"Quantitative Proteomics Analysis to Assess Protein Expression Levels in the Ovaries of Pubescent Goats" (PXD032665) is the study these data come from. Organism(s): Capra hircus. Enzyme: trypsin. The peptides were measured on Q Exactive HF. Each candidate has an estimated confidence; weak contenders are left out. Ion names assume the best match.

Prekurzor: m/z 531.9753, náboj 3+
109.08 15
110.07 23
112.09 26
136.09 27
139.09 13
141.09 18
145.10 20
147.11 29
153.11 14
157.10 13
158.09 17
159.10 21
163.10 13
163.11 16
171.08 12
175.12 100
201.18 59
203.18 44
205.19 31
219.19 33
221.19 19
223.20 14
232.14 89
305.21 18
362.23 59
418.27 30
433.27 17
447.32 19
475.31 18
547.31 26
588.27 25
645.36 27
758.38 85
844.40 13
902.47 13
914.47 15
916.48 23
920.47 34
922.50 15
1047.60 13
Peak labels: 112.09 -> R-NH3 immonium, 158.09 -> y1-NH3, 175.12 -> y1, 305.21 -> tag ion, 362.23 -> b1, 418.27 -> y4++, 433.27 -> b2, 547.31 -> b3, 1047.60 -> y6
Ranking:
- [+304.2054]-GANPDLK[+304.2054]DR (firm, 98%)
Chemical formula: C54[13C]14H116N20[15N]2O21
Calculated monoisotopic mass: 1592.9096 Da
Precursor error: -3.5 ppm
Intensity explained: 28%
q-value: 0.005
From protein: Cyclin-dependent kinase 4 inhibitor C (CDKN2C, A0A452F547)
Organism: Capra hircus
Neutral mass: 1592.904 Da
Stretches of unproven order: P4-D5, L6-D8